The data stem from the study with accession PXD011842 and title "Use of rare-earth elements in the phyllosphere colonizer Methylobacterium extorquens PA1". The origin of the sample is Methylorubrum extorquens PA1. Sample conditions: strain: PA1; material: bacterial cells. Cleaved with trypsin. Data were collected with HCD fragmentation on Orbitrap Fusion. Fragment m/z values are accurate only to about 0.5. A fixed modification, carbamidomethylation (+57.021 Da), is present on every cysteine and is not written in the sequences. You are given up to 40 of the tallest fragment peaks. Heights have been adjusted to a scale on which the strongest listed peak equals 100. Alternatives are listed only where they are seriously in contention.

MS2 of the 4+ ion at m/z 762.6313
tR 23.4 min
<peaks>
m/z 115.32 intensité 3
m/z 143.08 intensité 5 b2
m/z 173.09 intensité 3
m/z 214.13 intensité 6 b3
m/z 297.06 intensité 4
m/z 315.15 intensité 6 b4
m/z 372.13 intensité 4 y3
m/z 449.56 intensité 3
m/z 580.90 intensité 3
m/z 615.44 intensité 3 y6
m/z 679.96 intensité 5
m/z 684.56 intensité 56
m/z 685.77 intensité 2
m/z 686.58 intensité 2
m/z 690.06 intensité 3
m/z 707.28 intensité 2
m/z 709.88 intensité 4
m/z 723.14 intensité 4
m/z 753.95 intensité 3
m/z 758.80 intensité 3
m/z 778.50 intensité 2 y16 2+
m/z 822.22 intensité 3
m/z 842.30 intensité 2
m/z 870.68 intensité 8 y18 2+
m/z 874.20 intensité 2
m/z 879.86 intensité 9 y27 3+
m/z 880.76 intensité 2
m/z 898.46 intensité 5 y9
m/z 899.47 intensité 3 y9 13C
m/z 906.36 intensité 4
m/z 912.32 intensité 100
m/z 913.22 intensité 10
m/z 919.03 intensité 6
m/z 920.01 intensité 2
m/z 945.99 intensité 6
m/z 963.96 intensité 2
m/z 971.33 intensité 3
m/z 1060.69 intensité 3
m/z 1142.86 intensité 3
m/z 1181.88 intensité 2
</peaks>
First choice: AAATPPQQATAVSNPSGKTEGGKPADGGEPQK (90%)
Formula: C127H207N39O48
Error: +0.2 ppm
Cleavages seen: 9 of 31
Species: Methylorubrum extorquens
Stretches of unproven order: P6-N14, P15-S16, G17-K23, P24-D26, G27-E29, P30-K32